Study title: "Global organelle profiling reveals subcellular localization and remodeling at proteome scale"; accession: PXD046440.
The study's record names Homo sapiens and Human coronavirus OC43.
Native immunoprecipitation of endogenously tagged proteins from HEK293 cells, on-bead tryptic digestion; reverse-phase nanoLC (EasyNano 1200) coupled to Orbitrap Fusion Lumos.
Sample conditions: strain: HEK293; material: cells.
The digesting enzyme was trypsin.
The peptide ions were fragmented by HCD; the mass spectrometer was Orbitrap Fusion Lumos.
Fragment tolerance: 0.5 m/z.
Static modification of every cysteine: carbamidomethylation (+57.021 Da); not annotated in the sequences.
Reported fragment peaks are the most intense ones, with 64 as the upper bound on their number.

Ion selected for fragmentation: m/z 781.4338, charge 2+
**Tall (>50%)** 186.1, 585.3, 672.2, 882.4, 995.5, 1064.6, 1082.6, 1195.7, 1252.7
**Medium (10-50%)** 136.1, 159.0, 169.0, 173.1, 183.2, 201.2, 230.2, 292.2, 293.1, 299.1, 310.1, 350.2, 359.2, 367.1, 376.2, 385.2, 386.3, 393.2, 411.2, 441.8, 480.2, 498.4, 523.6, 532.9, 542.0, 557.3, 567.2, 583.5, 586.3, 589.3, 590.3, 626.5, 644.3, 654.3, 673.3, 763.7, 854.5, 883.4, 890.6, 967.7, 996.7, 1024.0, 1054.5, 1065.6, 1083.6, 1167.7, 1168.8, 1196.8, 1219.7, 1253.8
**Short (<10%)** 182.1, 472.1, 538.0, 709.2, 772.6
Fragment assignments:
- imm(Y), 136.1
- y1, 182.1
- y2-H2O, 292.2
- y2, 310.1
- b3, 359.2
- y3, 367.1
- b7++, 385.2
- b8++, 441.8
- b4, 472.1
- y4, 480.2
- b9++, 498.4
- a5, 557.3
- y5, 567.2
- b5, 585.3
- b5 isotope, 586.3
- a6, 644.3
- b6-H2O, 654.3
- b6, 672.2
- b6 isotope, 673.3
- parent-H2O++, 772.6
- a8, 854.5
- b8, 882.4
- b8 isotope, 883.4
- b9, 995.5
- b9 isotope, 996.7
- a10, 1054.5
- b10-H2O, 1064.6
- b10, 1082.6
- b10 isotope, 1083.6
- b11, 1195.7
- b11 isotope, 1196.8
- b12, 1252.7
- b12 isotope, 1253.8
Best match: RSDLLSPLLSLGQY (prob. 99%)
Elemental formula: C70H116N18O22
Monoisotopic mass: 1560.8512 Da
Share of listed intensity explained: 61%
Taxon: Homo sapiens
Observed mass: 1560.853 Da
Residues the ladder does not order: R1-D3